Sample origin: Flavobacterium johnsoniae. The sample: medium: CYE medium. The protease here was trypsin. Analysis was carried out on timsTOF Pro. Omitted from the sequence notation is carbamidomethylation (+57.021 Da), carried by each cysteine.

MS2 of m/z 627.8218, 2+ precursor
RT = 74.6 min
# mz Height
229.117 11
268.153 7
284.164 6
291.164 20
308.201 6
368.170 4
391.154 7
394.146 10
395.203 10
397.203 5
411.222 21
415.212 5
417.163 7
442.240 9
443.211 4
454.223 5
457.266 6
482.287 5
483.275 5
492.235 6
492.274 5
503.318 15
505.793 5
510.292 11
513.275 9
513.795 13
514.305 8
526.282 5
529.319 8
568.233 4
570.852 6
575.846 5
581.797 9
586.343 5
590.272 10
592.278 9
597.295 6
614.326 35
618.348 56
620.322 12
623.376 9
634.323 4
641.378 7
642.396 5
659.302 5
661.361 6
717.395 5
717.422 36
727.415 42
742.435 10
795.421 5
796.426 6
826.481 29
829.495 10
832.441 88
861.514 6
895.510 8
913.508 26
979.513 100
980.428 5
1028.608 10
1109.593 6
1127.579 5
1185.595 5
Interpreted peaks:
- 291.164: y3
- 443.211: internal-DVDL
- 503.318: y5
- 618.348: y6
- 717.422: y7
- 832.441: y8
- 979.513: y9
Rank 1: AGFFDVDLVSGK
Posterior probability: 99%
Molecular formula: C58H87N13O18
Theoretical neutral mass: 1253.6292 Da
Precursor error: -0.1 ppm
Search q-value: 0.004
Protein: Putative auto-transporter adhesin, head GIN domain (SAMN05444388_115106, A0A1M5V383)
Location: 47-58
Species: Flavobacterium johnsoniae
Specificity: one end was not made by the enzyme
Order not fixed by the main ion series: A1-F3, L8-V9, S10-K12